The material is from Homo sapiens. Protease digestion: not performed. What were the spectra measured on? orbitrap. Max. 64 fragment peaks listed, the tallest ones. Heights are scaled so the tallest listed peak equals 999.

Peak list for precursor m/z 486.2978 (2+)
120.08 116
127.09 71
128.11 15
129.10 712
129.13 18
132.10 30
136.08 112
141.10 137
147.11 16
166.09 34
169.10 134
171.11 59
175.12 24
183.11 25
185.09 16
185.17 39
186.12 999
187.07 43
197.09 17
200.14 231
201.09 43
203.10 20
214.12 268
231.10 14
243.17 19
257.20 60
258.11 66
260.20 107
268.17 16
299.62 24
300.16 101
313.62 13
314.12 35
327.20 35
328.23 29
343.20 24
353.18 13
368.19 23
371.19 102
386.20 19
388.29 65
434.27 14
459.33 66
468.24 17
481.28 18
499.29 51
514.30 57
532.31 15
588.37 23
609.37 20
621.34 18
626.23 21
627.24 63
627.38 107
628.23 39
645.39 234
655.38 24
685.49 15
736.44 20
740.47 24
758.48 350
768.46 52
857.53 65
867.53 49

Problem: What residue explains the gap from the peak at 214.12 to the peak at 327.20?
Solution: The gap amounts to 113.08; the matching residue is leucine or isoleucine (L/I) at residue mass 113.08.

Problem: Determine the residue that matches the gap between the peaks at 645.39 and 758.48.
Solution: The gap equals 113.09 and corresponds to leucine or isoleucine (L/I), which has a residue mass of 113.08.

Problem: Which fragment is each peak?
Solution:
- 132.10: y1+
- 260.20: y2+
- 388.29: y3+
- 459.33: y4+
- 588.37: y5+
- 645.39: y6+
- 758.48: y7+
- 214.12: b2+
- 327.20: b3+
- 243.17: y2-NH3+
- 627.38: y6-H2O+
- 740.47: y7-H2O+
- 197.09: b2-NH3+
- 186.12: a2+
- 171.11: internal LG
- 187.07: internal GE
- 200.14: internal AK
- 201.09: internal EA
- 257.20: internal KK
- 258.11: internal GEA
- 300.16: internal LGE
- 328.23: internal AKK
- 371.19: internal LGEA
- 386.20: internal GEAK

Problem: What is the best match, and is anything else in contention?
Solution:
- NVLGEAKKL, probability 99%

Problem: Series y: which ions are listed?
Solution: y1, y2, y3, y4, y5, y6 and y7.

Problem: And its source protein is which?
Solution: Immunoglobulin G-binding protein A (spa, P38507, Staphylococcus aureus), residues 138 to 146.